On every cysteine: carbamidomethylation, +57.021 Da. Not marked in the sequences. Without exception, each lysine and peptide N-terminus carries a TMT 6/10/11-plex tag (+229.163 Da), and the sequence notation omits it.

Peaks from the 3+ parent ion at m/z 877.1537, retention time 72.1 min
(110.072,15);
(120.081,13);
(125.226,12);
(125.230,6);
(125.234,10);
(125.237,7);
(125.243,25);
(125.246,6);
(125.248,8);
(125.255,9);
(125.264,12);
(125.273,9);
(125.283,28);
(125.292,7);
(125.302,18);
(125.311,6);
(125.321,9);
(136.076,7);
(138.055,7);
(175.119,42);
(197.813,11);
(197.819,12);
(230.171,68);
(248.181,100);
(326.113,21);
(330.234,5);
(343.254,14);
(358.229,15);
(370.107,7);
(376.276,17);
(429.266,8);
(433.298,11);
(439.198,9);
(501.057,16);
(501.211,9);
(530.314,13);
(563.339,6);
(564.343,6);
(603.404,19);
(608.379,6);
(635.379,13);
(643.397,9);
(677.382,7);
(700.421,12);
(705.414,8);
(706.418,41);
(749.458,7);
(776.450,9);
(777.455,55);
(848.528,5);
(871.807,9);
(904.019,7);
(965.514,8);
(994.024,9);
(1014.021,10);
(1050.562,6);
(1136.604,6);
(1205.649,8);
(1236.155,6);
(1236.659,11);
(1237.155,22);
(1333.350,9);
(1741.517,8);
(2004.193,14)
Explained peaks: 120.08 imm. F; 230.17 whole tag; 330.23 a_1; 358.23 b_1; 376.28 y_1; 429.27 b_2; 433.30 y_2; 530.31 b_3; 603.40 y_4; 643.40 b_4; 700.42 b_5; 965.51 y_15^2; 994.02 y_16^2; 1014.02 b_16^2; 1050.56 y_17^2; 1136.60 y_19^2; 1205.65 y_9
First choice: QATLGPCTIPRPGFWDAVGK
P(correct): 90%
Monoisotopic mass: 2628.4252 Da
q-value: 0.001
Protein match: Acyl-CoA-binding domain-containing protein 5 (ACBD5, A0A8C4ZPC4)
Protein positions: 49-68
Residues the ladder does not order: P6-R11, P12-D16, A17-V18

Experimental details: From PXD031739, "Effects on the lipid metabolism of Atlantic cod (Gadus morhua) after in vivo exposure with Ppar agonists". Sample from Gadus morhua. Sample details: material: liver. Digest: trypsin. Instrument and fragmentation method: Q Exactive, HCD.